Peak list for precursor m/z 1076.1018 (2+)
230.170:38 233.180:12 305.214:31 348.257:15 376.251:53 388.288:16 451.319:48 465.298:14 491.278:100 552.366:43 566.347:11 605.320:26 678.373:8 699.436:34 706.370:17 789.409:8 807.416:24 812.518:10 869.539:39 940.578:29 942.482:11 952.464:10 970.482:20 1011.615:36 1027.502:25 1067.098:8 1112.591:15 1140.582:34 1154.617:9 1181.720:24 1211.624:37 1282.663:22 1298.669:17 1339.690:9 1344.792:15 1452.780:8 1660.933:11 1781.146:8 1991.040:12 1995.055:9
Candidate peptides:
1. [TMTpro]-AN[Deamidated]NTTYGLAAGLFTK[TMTpro] [99%]
Modified residues: a TMTpro tag on the N-terminus, deamidation on N2 and a TMTpro tag on K15 | Chemical formula: C85[13C]14H157N19[15N]4O29 | Explained intensity: 84% | Cleavages seen: 14 of 14 | Source protein: Aldehyde dehydrogenase 1A1 (Aldh1a1, P24549) | Observed mass: 2150.189 Da | Residues whose order the peaks leave open: none
Annotation: 451.319 (y(1)); 552.366 (y(2)); 699.436 (y(3)); 812.518 (y(4)); 869.539 (y(5)); 940.578 (y(6)); 1011.615 (y(7)); 1181.720 (y(9)); 1344.792 (y(10)); 1660.933 (y(13)); 376.251 (b(1)); 491.278 (b(2)); 605.320 (b(3)); 706.370 (b(4)); 807.416 (b(5)); 970.482 (b(6)); 1027.502 (b(7)); 1140.582 (b(8)); 1211.624 (b(9)); 1282.663 (b(10)); 1339.690 (b(11)); 1452.780 (b(12)); 789.409 (b(5)-H2O); 952.464 (b(6)-H2O); 348.257 (a(1)); 678.373 (a(4)); 942.482 (a(6)); 1112.591 (a(8)); 1067.098 (prec-H2O^2); 305.214 (cleaved tag)

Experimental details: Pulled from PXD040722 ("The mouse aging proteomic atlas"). Sample from Mus musculus. The sample: strain: C57BL/6J; genotype: wild type; mixed in run: ages 6, 15, 24 and 30 months. The digesting enzyme was trypsin. Measurements were performed with Orbitrap Fusion Lumos as the instrument.